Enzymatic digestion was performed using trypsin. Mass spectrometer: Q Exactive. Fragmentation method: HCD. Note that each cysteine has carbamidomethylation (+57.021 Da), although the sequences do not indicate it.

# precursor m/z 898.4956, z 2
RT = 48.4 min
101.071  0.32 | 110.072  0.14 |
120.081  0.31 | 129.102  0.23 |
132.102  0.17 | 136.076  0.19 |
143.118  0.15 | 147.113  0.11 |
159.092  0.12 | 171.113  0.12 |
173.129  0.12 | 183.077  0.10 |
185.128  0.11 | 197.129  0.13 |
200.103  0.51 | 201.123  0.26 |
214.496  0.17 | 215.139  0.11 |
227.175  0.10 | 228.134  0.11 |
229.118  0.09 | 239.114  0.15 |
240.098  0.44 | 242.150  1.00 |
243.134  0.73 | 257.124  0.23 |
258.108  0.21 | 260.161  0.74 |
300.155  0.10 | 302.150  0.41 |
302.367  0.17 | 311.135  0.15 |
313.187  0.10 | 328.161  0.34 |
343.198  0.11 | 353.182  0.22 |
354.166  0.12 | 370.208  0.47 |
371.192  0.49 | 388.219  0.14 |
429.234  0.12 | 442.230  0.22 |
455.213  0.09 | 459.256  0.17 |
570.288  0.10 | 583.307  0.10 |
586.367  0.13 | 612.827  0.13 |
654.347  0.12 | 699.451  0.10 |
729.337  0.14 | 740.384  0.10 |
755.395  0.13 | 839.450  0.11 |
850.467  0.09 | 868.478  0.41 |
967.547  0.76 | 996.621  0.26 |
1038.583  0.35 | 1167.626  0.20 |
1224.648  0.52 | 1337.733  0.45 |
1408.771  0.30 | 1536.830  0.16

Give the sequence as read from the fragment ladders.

Precursor record: m/z 898.4956 | charge 2+ | neutral mass 1794.977 Da.

y series read C-terminus first; origin at water plus a proton (19.018):
y1 132.102: +113.084 = L/I
y2 260.161: +128.059 = Q
y3 388.219: +128.058 = Q
y4 459.256: +71.037 = A
What remains between the final y ion and the whole peptide (MH+)? 1336.73 = an unresolved gap

Series: b; read from: N-terminus; start: a proton (1.007):
b? 583.307: +582.300 = an unresolved gap
b? 654.347: +71.040 = A
b? 755.395: +101.048 = T
b? 868.478: +113.083 = L/I
b? 967.547: +99.069 = V
b? 1038.583: +71.036 = A
b? 1167.626: +129.043 = E
b? 1224.648: +57.022 = G
b? 1337.733: +113.085 = L/I
b? 1408.771: +71.038 = A
b? 1536.830: +128.059 = Q
Final b -> MH+ less water: 241.14 = a mass that would fit L/I + Q

Partial sequence: [582.300]ATLVAEGLAQQL. Mass does not tell L from I, so L stands for either.

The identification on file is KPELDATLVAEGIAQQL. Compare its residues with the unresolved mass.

The gap of 582.300 is KPELD, calculated 582.301.
Peptide mass: 1794.973 Da (calculated).

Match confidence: near certain, 99%
Annotated peaks: y1 (132.102), y2 (260.161), y3 (388.219), y4 (459.256), b5 (583.307), b6 (654.347), b7 (755.395), b8 (868.478), b9 (967.547), b10 (1038.583), b11 (1167.626), b12 (1224.648), b12++ (612.827), b13 (1337.733), b14 (1408.771), b15 (1536.830), y2-H2O (242.150), y2-NH3 (243.134), y3-H2O (370.208), y3-NH3 (371.192), y4-NH3 (442.230), b8-H2O (850.467), int(VA-CO) (143.118), int(VA) (171.113), int(IA) (185.128), int(TL-H2O) (197.129), int(AQ) (200.103), int(LD-CO) (201.123), int(TL) (215.139), int(LD) (229.118), int(AEG-H2O) (240.098), int(QQ) (257.124), int(AEG) (258.108), int(LDA) (300.155), int(IAQ) (313.187), int(AQQ) (328.161), int(PELD) (455.213), immonium Q (101.071)